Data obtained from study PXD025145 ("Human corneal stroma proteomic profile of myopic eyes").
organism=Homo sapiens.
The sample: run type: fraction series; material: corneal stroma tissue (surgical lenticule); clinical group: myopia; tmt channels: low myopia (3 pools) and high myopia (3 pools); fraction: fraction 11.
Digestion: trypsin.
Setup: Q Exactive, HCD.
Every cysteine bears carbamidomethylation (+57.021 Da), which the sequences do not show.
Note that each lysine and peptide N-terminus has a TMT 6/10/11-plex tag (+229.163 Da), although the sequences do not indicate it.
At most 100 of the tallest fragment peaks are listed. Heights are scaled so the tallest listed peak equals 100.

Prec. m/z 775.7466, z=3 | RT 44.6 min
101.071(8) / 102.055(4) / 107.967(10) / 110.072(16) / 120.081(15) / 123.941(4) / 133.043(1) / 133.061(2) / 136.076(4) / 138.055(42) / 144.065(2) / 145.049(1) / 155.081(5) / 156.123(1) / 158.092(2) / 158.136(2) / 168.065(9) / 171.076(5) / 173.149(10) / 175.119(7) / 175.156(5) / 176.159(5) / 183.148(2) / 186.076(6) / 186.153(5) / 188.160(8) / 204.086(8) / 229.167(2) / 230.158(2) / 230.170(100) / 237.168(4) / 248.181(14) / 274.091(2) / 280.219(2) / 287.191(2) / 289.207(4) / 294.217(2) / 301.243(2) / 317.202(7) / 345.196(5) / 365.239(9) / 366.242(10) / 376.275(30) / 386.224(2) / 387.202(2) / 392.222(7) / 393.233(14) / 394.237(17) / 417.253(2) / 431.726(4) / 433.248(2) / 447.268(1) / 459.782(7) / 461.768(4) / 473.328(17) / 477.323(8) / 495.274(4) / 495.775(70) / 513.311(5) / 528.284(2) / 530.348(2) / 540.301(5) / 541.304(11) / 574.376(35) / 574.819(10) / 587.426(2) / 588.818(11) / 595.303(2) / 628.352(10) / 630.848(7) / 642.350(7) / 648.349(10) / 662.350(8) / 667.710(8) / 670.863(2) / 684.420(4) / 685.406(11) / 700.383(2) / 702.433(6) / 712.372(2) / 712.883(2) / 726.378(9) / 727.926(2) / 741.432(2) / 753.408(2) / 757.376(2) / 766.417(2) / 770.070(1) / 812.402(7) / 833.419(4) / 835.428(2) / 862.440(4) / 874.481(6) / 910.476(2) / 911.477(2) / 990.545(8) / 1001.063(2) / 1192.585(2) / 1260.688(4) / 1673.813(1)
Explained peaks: y1 +K at 376.275, y2 +T at 477.323, y3 +P at 574.376, y4 +Q at 702.433, y6 +GD at 874.481, b1 +K at 587.426, b1++ at 294.217, b4 +QCD at 990.545, b4++ at 495.775, b5++ +W at 588.818, b6++ +F at 662.350, b7++ +Q at 726.378, b9++ +GD at 812.402, y2-H2O++ at 230.158, y4-H2O at 684.420, y4-NH3 at 685.406, parent-NH3+++ at 770.070, imm. Q at 101.071, imm. F at 120.081, imm. C(cam) at 133.043, cleaved tag at 230.170
First choice: KQCDWFQGDQPTK
Confidence in the match: almost certain
Modified residues: only the fixed ones
Chemical formula: C95[13C]12H164N23[15N]3O29S
Calculated mass: 2324.2192 Da
Mass error: -0.5 ppm
Matched intensity: 45%
Bond coverage: 9 of 12
Protein: Collagen alpha-3(VI) chain (COL6A3, P12111)
Location: 2834-2846
Protein's organism: Homo sapiens
Precursor neutral mass: 2324.218 Da
Residues the ladder does not order: Q2-D4, G8-D9